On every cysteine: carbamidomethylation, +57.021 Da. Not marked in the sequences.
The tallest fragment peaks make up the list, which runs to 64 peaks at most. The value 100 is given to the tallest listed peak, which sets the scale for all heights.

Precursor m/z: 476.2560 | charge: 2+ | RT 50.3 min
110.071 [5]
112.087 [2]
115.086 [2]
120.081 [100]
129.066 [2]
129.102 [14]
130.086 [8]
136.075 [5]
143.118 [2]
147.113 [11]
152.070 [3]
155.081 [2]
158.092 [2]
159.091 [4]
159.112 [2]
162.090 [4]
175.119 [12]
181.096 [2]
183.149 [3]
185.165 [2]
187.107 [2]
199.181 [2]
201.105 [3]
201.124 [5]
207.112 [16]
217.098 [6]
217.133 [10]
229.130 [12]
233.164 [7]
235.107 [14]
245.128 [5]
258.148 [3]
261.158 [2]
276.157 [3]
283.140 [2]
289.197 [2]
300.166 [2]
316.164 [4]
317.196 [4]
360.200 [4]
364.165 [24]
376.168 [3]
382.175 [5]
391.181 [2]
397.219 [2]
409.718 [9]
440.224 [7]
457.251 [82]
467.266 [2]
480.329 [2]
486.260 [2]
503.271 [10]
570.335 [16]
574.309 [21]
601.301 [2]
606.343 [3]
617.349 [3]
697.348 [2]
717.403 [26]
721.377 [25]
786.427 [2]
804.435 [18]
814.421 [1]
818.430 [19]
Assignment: FSFLPGGAR
How sure: 0.99
Alternative assignments: n/a
Formula: C45H66N12O11
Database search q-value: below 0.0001
Protein: FAD-linked sulfhydryl oxidase ALR (Gfer, P56213)
Location: 16-24
Organism: Mus musculus
Observed mass: 950.497 Da
Order taken from the database: G6-A8
Ions assigned: 175.119: y1, 360.200: y4, 457.251: y5, 229.130: y5^2, 570.335: y6, 717.403: y7, 804.435: y8, 235.107: b2, 382.175: b3, 158.092: y1-17, 440.224: y5-17, 786.427: y8-18, 217.098: b2-18, 364.165: b3-18, 207.112: a2, 129.066: int. GA, 155.081: int. PG, 233.164: int. FL-28, 261.158: int. FL, 283.140: int. PGGA, 112.087: R-17 immonium, 120.081: F immonium

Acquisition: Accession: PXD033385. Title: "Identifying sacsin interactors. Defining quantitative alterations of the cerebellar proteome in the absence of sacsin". The study's record names Homo sapiens and Mus musculus. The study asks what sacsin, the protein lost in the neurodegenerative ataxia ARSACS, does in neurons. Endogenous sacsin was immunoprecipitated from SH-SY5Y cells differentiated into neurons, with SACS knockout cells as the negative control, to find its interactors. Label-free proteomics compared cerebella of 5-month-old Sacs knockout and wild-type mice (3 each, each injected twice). Conditions of this sample: strain: C57BL/6; material: cerebellum; genotype: Sacs knockout; extract: whole tissue lysate (8 M urea); method: Orbitrap Exploris 480. Digestion of the proteins employed trypsin. Ion dissociation was performed by HCD.